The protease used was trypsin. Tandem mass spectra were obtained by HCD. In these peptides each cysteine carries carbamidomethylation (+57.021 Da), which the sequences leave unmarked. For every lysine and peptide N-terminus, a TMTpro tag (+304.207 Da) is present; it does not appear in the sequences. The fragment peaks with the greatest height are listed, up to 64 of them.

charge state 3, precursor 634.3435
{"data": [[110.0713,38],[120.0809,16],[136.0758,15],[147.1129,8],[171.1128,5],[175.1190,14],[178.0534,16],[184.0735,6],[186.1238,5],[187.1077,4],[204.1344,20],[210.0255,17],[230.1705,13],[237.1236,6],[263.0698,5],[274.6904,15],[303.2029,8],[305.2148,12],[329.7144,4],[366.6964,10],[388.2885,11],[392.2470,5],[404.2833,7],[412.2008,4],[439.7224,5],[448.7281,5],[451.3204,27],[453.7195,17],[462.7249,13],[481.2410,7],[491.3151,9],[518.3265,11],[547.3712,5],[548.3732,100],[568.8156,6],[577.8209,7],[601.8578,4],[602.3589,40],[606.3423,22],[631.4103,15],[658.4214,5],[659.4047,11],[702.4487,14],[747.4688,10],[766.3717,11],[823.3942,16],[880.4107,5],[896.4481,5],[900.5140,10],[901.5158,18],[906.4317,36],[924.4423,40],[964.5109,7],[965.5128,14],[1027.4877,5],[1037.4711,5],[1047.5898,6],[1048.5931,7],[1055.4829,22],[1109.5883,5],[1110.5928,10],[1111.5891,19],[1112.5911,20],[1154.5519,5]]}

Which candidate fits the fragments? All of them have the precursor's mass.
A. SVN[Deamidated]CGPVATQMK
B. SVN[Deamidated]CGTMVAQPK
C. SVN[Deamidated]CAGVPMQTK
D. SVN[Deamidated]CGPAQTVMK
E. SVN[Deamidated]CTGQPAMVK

The answer is SVN[Deamidated]CGTMVAQPK, option B. b and y ions matched to peaks: 6 for A, 12 for B, 5 for C, 6 for D and 6 for E.

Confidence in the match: very high
Fragment annotation: 548.3732 [y2], 924.4423 [b6], 906.4317 [b6-H2O], 451.3204 [y1], 1055.4829 [b7], 606.3423 [b3], 823.3942 [b5], 274.6904 [y2(2+)], 305.2148 [cleaved tag], 659.4047 [y3-NH3], 766.3717 [b4], 747.4688 [y4], 491.3151 [b2], 1154.5519 [b8], 1027.4877 [a7], 1037.4711 [b7-H2O], 392.2470 [b1], 896.4481 [a6], 658.4214 [y3-H2O]